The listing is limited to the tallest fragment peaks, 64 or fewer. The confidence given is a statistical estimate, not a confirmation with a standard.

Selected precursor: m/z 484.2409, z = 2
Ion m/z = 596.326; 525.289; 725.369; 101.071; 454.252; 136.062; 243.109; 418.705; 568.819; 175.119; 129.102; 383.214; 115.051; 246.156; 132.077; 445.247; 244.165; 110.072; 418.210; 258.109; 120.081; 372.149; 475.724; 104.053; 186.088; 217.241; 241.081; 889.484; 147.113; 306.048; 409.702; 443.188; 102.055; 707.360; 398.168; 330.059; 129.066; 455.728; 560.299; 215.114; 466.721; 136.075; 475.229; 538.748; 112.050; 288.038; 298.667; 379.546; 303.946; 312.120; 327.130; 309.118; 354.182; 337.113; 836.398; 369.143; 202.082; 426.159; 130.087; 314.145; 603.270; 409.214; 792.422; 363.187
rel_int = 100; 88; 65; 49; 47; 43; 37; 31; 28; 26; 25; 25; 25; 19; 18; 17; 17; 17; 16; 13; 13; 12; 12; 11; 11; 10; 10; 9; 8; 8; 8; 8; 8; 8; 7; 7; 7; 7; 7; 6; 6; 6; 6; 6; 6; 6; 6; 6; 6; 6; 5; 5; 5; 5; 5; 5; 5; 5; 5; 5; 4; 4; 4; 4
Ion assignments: y1 +R (175.12); y2 +A (246.16); y3 +H (383.21); y4 +A (454.25); b2 +QG (186.09); a1 (101.07); precursor-H2O^2+ (475.23); precursor-NH3^2+ (475.72); internal-GSG (202.08); immonium H (110.07)
Candidate: QGSGSPAHAR [65%] or QGGSSPAHAR [30%]
The peaks leave doubt about the order of one residue pair.

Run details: The origin of the sample is Mus musculus. Sample conditions: genotype: wild type; health: healthy. Protein digestion was performed with trypsin. The instrument was Q Exactive HF-X, and the fragmentation method was HCD.